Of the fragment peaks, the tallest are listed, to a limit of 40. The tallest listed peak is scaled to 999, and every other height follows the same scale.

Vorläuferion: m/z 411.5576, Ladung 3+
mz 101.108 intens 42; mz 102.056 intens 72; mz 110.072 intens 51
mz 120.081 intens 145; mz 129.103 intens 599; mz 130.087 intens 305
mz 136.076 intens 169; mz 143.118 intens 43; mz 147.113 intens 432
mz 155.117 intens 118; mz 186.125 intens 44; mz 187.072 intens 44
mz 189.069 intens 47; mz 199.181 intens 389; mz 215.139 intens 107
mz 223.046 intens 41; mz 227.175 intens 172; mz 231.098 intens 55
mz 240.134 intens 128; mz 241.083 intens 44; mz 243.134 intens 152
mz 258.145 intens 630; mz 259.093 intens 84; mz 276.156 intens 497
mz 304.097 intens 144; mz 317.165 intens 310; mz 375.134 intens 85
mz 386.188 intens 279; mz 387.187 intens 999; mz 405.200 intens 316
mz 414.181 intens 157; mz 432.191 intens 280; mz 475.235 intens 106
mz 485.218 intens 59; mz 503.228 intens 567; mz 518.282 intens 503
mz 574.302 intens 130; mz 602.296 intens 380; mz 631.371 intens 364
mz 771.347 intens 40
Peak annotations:
147.113  y1
276.156  y2
405.200  y3
518.282  y4
631.371  y5
186.125  b2
317.165  b3
432.191  b4
503.228  b5
602.296  b6
129.103  y1-H2O
130.087  y1-NH3
258.145  y2-H2O
387.187  y3-H2O
414.181  b4-H2O
485.218  b5-H2O
101.108  a1
475.235  a5
574.302  a6
187.072  internal DA
189.069  internal GM
199.181  internal LI-CO
215.139  internal IE-CO
227.175  internal LI
231.098  internal EE-CO
241.083  internal EE-H2O
243.134  internal IE
259.093  internal EE
304.097  internal GMD
375.134  internal GMDA
102.056  E immonium
Rank 1: KGMDAVLIEEK, firm
Modified residues: none
Theoretical neutral mass: 1231.6482 Da
Source protein: Acetate kinase (ackA, S5ZP21)
Residues whose order the peaks leave open: K1-G2

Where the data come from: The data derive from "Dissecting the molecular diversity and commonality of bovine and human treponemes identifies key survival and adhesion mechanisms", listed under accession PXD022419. Digestion was done with trypsin. What were the spectra measured on? Q Exactive.